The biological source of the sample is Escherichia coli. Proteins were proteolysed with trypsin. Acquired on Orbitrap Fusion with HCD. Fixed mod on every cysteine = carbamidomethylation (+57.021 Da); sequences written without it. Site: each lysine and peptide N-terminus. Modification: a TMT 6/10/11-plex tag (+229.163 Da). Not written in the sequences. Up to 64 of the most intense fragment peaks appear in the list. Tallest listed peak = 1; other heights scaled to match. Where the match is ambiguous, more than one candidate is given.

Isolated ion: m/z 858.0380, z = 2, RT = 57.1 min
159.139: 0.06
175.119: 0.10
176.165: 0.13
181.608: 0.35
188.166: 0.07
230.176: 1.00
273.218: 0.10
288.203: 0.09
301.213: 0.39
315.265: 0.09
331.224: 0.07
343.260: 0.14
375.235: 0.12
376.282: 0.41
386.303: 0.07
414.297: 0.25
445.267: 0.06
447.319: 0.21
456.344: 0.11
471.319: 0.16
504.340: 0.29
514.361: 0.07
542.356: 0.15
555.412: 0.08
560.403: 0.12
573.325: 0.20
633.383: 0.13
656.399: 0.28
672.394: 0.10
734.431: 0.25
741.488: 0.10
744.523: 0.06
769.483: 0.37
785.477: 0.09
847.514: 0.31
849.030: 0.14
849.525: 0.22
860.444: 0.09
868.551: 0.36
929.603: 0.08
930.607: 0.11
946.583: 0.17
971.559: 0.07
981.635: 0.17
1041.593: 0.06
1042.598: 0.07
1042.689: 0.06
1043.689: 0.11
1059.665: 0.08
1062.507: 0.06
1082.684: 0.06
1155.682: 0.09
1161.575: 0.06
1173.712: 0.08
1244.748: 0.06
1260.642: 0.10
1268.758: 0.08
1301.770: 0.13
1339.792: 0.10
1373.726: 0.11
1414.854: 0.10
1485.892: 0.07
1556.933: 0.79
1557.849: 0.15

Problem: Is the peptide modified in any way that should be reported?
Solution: None.

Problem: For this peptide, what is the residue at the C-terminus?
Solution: Lysine, written K.

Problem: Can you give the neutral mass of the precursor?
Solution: The value is 1714.061 Da, the product of (m/z − 1.00728) and 2.

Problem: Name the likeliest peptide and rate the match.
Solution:
* ALGANLVLTEGAK	confident

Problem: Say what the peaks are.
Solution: 273.218 -> a1, 301.213 -> b1, 376.282 -> y1, 386.303 -> a2, 414.297 -> b2, 447.319 -> y2, 471.319 -> b3, 504.340 -> y3, 514.361 -> a4, 542.356 -> b4, 633.383 -> y4, 656.399 -> b5, 734.431 -> y5, 741.488 -> a6, 769.483 -> b6, 847.514 -> y6, 849.030 -> precursor-18^2+, 849.525 -> precursor-17^2+, 868.551 -> b7, 946.583 -> y7, 981.635 -> b8, 1059.665 -> y8, 1082.684 -> b9, 1173.712 -> y9, 1244.748 -> y10, 1268.758 -> b11, 1301.770 -> y11, 1339.792 -> b12, 1414.854 -> y12

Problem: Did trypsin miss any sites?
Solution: No site was missed.